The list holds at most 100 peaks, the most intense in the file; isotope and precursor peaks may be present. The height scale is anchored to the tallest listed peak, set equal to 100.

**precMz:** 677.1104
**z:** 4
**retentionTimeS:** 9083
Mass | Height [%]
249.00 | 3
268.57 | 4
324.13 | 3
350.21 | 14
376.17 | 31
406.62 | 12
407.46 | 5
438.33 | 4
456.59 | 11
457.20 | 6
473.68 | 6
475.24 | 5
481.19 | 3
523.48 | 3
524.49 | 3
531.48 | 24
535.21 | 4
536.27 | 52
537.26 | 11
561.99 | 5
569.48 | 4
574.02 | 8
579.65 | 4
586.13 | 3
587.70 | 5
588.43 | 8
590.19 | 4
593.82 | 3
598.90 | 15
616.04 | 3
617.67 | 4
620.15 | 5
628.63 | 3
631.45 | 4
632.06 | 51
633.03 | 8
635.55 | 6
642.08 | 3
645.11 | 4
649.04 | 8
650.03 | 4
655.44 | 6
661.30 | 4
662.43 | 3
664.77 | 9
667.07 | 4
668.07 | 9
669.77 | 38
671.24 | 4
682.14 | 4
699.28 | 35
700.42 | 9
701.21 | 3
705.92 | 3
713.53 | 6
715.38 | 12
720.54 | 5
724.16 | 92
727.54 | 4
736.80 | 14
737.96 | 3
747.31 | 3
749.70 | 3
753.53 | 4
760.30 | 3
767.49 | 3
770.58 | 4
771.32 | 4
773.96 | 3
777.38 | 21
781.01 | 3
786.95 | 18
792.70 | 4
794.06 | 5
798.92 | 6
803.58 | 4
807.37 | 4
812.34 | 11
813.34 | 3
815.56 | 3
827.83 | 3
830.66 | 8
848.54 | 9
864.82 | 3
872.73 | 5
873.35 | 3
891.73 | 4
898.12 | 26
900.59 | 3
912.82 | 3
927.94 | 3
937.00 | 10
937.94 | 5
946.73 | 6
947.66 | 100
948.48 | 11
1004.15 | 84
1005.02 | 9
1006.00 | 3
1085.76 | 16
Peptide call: [TMT6plex]-AMETWLSADPQHVVVLYC[Carbamidomethyl]K[TMT6plex], probability 0.99
Mods: a TMT 6/10/11-plex tag on the N-terminus, carbamidomethylation on C18 and a TMT 6/10/11-plex tag on K19 | Formula: C117[13C]8H195N27[15N]2O33S2 | Species: Homo sapiens
Peak labels: 947.66 b15++, 1004.15 b16++, 536.27 y2+, 699.28 y3+, 376.17 y1+, 898.12 b14++, 1085.76 b17++, 736.80 y10++, 350.21 y3++, 406.62 y4++, 812.34 y4+, 537.26 y2+ iso1, 848.54 b13++ or b5+, 700.42 y3+ iso1, 813.34 y4+ iso1

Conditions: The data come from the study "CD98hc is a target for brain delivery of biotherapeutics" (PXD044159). Sample from Homo sapiens. The sample was digested using trypsin. Data were collected with CID fragmentation on Orbitrap Fusion. Expect fragment mass errors of up to 0.5 m/z.